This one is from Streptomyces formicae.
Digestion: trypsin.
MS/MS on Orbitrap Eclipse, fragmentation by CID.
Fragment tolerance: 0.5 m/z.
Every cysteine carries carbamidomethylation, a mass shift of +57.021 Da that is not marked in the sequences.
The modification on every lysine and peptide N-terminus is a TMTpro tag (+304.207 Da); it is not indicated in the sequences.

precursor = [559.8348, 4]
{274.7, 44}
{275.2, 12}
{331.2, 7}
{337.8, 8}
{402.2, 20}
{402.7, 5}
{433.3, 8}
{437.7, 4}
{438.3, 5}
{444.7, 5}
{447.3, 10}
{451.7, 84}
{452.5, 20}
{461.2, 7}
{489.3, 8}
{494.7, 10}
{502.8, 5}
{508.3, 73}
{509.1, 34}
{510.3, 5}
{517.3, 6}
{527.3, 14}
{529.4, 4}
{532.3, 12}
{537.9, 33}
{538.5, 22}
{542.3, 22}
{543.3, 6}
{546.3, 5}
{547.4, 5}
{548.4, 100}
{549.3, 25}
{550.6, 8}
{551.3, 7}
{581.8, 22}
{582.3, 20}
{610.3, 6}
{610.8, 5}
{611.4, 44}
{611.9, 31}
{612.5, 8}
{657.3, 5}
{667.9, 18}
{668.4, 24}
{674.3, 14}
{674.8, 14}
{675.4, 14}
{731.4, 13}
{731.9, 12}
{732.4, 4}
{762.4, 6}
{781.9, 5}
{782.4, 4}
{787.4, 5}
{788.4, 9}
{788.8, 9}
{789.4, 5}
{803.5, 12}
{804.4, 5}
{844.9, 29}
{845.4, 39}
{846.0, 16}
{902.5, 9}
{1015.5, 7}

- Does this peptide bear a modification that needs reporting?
  The answer is no.

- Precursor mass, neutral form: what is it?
  Computed: 2235.310 Da. Method: (m/z − 1.00728) × 4.

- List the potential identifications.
  QLQEVLFGELNLPK
Probability correct: 99%

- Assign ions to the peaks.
  451.7 (y1); 537.9 (y7²⁺); 548.4 (y2); 549.3 (y2 iso1); 581.8 (b7²⁺); 610.8 (b8²⁺); 611.4 (y8²⁺); 675.4 (b9²⁺); 731.9 (b10²⁺); 782.4 (y11²⁺); 788.8 (b11²⁺); 803.5 (b4); 804.4 (b4 iso1); 845.4 (b12²⁺); 902.5 (b5 or y13²⁺)